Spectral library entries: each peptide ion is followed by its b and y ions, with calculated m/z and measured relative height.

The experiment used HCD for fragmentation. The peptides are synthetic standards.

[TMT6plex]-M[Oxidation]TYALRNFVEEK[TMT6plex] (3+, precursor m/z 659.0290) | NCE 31
376.276	40	y1
505.318	40	y2
632.367	20	y8++
634.361	60	y3
733.429	40	y4
749.417	100	y10++
799.941	40	y11++
994.541	20	y6

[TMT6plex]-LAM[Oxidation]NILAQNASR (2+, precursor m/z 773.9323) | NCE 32
175.119	43	y1
343.254	100	b1
414.291	57	b2
646.327	29	y6
675.370	14	b4
759.411	43	y7
788.454	29	b5
872.495	14	y8
901.538	14	b6
986.538	29	y9
1204.610	14	y11

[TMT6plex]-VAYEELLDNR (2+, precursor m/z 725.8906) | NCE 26
175.119	6	y1
289.162	100	y2
329.239	18	b1
400.276	8	b2
404.189	3	y3
517.273	1	y4
563.339	4	b3
630.357	8	y5
692.382	9	b4
759.400	5	y6
821.424	12	b5
888.442	2	y7
934.508	8	b6
1047.592	5	b7
1051.505	5	y8
1122.543	13	y9
1162.619	48	b8

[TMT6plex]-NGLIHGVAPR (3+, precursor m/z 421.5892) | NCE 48
175.119	16	y1
272.172	10	y2
318.682	2	y6++
343.209	7	y3
344.213	41	b1
382.734	1	b5++
401.235	100	b2
411.245	1	b6++
442.277	5	y4
499.299	26	y5
514.319	36	b3
627.403	7	b4
636.358	4	y6

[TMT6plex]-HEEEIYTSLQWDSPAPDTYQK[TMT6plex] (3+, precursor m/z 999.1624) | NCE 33
367.229	10	b1
376.276	77	y1
377.682	24	b4++
434.224	43	b5++
490.766	65	y6++
496.272	14	b2
504.334	51	y2
515.756	22	b6++
526.285	8	y7++
566.280	11	b7++
574.811	19	y8++
625.314	15	b3
667.398	28	y3
730.367	6	b10++
754.357	59	b4
768.445	39	y4
867.441	77	b5
883.472	16	y5
980.525	100	y6
1030.504	26	b6
1051.562	19	y7
1131.552	13	b7
1148.615	47	y8
1218.584	9	b8
1235.647	23	y9
1331.668	10	b9
1350.674	16	y10
1459.727	10	b10

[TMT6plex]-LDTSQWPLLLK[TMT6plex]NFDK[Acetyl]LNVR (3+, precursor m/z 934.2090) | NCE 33
458.281	2	b2
671.420	3	y5
774.419	2	b5
877.534	1	b11++
921.064	2	y13++
934.556	100	b12++
960.499	2	b6
1065.604	3	b14++
1172.173	1	y17++

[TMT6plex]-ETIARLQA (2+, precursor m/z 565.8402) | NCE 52
218.114	6	y2
359.213	54	b1
400.745	7	b5++
460.260	100	b2
487.299	7	y4
558.336	5	y5
573.345	47	b3
644.382	24	b4
772.468	6	y7

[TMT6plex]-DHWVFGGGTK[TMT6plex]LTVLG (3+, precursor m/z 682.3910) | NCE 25
189.123	18	y2
288.192	5	y3
334.671	59	b3++
384.206	100	b4++
389.239	5	y4
457.740	55	b5++
482.256	25	b2
486.250	32	b6++
502.324	5	y5
514.761	20	b7++
543.272	16	b8++
566.350	2	y10++
593.796	14	b9++
639.885	11	y11++
668.335	18	b3
767.404	41	b4
772.425	30	b10++
828.967	25	b11++
859.581	9	y6
879.491	25	b12++
914.472	11	b5
929.025	41	b13++
971.494	7	b6
1017.651	7	y8
1028.515	5	b7
1074.672	14	y9
1131.693	32	y10
1278.762	36	y11

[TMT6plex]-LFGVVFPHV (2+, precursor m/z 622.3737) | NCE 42
255.145	51	y2
343.254	24	b1
352.198	23	y3
490.323	12	b2
499.266	1	y4
547.344	51	b3
646.413	100	b4
745.481	68	b5
892.549	14	b6

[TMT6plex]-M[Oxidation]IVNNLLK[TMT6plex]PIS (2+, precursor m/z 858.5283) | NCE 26
316.187	3	y3
377.206	5	b1
490.290	5	b2
589.358	5	b3
673.445	10	y4
700.939	100	b8++
703.401	3	b4
749.465	3	b9++
786.529	7	y5
806.007	42	b10++
899.613	4	y6
930.528	5	b6
1013.656	3	y7
1043.612	7	b7
1127.699	8	y8
1226.767	7	y9
1339.851	5	y10
1400.870	4	b8
1497.923	2	b9

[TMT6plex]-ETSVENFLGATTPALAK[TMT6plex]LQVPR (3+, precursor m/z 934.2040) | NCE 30
661.430	100	y10++
826.506	33	y14++
889.446	67	b6
1036.515	67	b7
1321.852	100	y10

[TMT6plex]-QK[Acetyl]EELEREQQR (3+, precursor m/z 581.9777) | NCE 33
175.119	66	y1
264.671	10	b2++
303.178	7	y2
329.192	20	b3++
358.229	20	b1
358.694	60	y5++
393.713	19	b4++
423.215	2	y6++
431.236	29	y3
450.255	5	b5++
479.757	100	y7++
514.777	2	b6++
528.334	34	b2
544.278	91	y8++
560.279	25	y4
592.827	26	b7++
608.799	5	y9++
657.377	78	b3
693.852	17	y10++
721.378	41	b9++
785.407	61	b10++
786.419	93	b4
899.504	9	b5
1028.546	12	b6

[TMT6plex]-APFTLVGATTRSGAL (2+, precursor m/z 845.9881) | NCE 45
132.102	5	y1
203.139	5	y2
301.207	100	b1
398.260	10	b2
503.294	7	y5
545.328	16	b3
604.341	6	y6
646.376	33	b4
705.389	4	y7
759.460	22	b5
776.426	3	y8
833.448	13	y9
858.529	5	b6
915.550	6	b7
932.516	11	y10
986.587	2	b8
1045.600	5	y11
1146.648	5	y12
1293.716	2	y13
1390.769	8	y14